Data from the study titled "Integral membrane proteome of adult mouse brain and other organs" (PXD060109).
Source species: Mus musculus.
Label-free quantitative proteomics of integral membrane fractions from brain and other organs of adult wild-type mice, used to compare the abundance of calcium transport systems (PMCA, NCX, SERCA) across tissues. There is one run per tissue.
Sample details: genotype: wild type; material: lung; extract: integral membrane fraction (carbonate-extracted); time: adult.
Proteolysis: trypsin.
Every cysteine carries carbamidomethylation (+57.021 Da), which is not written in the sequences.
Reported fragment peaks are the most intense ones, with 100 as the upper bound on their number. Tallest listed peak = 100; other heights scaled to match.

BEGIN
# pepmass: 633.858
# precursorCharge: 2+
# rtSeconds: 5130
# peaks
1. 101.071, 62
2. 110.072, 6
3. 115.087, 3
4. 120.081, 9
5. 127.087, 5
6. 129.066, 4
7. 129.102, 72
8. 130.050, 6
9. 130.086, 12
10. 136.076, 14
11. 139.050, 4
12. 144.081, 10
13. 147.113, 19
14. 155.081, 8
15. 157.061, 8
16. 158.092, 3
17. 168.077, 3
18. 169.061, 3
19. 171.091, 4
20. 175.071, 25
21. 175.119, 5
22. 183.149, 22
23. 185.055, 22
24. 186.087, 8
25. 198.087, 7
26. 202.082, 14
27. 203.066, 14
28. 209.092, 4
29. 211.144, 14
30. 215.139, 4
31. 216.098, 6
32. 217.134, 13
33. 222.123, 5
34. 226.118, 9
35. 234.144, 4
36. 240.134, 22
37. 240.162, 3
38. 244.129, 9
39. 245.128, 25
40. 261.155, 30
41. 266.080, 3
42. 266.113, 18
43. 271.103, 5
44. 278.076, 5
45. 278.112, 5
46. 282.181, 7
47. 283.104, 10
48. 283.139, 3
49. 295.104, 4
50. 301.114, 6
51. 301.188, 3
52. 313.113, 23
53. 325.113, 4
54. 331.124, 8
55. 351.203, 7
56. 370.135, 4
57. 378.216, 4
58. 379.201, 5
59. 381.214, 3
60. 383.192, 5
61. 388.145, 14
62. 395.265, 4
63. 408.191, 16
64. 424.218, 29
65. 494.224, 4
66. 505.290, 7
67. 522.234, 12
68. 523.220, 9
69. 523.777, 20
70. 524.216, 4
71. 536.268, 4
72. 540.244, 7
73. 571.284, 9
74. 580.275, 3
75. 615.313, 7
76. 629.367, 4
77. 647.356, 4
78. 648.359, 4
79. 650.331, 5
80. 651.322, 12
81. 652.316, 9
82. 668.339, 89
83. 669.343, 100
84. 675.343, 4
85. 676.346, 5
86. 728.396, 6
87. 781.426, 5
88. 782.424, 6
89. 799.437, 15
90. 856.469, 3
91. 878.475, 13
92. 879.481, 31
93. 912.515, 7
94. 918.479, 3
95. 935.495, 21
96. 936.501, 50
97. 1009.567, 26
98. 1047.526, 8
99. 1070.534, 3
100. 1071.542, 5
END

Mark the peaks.
147.113 -> y(1) +K; 234.144 -> y(2) +S; 381.214 -> y(3) +F; 615.313 -> y(5) +YA; 728.396 -> y(6) +L; 799.437 -> y(7) +A; 912.515 -> y(8) +L; 1009.567 -> y(9) +P; 505.290 -> y(9)^2; 129.102 -> y(1)-H2O; 130.086 -> y(1)-NH3; 781.426 -> y(7)-H2O; 240.134 -> b(2)-H2O; 261.155 -> b(5)-H2O^2; 120.081 -> imm(F); 136.076 -> imm(Y)

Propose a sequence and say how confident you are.
EKPLALYAFSK (prob. 99%)

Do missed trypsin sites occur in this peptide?
No.

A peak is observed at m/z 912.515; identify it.
m/z 912.515 is labelled y(8), which refers to the last 8 residues (LALYAFSK), charge 1+.